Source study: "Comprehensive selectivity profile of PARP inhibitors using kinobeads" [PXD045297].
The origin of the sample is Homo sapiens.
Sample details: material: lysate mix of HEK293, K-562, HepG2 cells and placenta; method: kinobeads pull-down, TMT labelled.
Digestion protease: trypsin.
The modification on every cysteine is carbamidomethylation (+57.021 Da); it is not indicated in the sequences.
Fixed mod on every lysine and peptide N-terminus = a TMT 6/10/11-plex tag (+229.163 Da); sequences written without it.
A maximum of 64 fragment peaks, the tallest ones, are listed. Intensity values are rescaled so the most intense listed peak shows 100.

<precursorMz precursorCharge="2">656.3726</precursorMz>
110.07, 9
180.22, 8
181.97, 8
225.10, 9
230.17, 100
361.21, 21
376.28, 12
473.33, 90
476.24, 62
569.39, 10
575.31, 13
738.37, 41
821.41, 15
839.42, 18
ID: MDVYTPK
Posterior probability: 0.99
Mods: only the fixed ones; Elemental formula: C54[13C]8H100N10[15N]2O16S; Calculated monoisotopic mass: 1310.7310 Da; Error: -0.3 ppm; Intensity explained: 89%; Cleavages seen: 6 of 6; From protein: Casein kinase II subunit beta (CSNK2B, P67870); Protein positions: 141-147; Organism: Homo sapiens; Measured neutral mass: 1310.731 Da; Order not fixed by the main ion series: none
Ion assignments:
110.07, 9 [n/a]
180.22, 8 [n/a]
181.97, 8 [n/a]
225.10, 9 [n/a]
230.17, 100 [intact tag]
361.21, 21 [b1]
376.28, 12 [y1]
473.33, 90 [y2]
476.24, 62 [b2]
569.39, 10 [n/a]
575.31, 13 [b3]
738.37, 41 [b4]
821.41, 15 [b5-H2O]
839.42, 18 [b5]